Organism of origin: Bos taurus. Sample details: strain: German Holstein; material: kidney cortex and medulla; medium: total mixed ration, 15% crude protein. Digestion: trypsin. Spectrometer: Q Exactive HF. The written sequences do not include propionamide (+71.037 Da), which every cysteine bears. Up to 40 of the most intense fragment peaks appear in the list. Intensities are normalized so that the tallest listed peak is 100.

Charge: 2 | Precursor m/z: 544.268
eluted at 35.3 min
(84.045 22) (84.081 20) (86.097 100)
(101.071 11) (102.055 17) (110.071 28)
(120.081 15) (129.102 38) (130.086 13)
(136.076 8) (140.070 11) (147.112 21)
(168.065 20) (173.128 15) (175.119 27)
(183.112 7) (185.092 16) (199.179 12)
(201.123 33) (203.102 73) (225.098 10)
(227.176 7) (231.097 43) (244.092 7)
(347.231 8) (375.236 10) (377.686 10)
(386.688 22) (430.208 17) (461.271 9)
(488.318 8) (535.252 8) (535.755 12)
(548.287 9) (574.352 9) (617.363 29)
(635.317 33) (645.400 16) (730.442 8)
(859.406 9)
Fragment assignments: 84.045 imm. E-H2O, 86.097 imm. L/I, 102.055 imm. E, 110.071 imm. H, 175.119 y1, 201.123 a2, 377.686 y6-H2O++, 386.688 y6++, 430.208 y7++, 535.252 parent-H2O++, 535.755 parent-NH3++, 548.287 y4, 635.317 y5, 859.406 y7
Top hit: DLSHSIMER, 0.90
Modified residues: none | Elemental formula: C44H74N14O16S | Monoisotopic mass: 1086.5128 Da | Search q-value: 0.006 | Protein match: Xanthine dehydrogenase/oxidase (XDH, P80457) | Order taken from the database: D1-L2, I6-E8